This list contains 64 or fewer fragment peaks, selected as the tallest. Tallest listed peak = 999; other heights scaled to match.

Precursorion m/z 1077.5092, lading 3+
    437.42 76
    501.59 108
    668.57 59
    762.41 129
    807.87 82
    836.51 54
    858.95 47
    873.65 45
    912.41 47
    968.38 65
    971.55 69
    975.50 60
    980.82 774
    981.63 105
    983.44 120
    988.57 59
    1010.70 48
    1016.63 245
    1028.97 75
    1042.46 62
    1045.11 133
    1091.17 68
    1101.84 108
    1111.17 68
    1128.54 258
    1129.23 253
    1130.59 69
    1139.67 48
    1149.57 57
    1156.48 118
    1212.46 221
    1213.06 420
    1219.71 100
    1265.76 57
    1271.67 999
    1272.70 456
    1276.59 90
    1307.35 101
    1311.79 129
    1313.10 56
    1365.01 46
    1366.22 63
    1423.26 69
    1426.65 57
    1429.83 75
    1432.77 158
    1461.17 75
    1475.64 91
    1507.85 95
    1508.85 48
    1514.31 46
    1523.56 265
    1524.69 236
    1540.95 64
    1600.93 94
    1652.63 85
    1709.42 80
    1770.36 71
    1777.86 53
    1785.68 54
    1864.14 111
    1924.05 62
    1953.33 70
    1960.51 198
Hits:
1. [iTRAQ8plex]-M[Oxidation]GQAVPAPAGAPPGGQPDYSAAW[Dioxidation]AEYYR (prob. 35%)
Measured neutral mass: 3229.506 Da
Explained peaks:
m/z 1271.67: b11
m/z 980.82: y17^2
m/z 1272.70: b11 13C
m/z 1523.56: y12
m/z 1128.54: y21^2
m/z 1524.69: y12 13C
m/z 1212.46: y23^2
m/z 1311.79: y10
m/z 1156.48: b22^2
m/z 501.59: y3
m/z 971.55: y17-H2O^2
m/z 1130.59: y9-H2O
m/z 975.50: b7
m/z 1265.76: b23^2
m/z 1426.65: y11

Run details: The sample was taken from Rattus rattus. Sample details: material: INS-1E insulinoma cells; strain: INS-1E. Cleaved with trypsin. The spectra come from LTQ Orbitrap Velos, and fragmentation was by CID. Expect fragment mass errors of up to 0.5 m/z.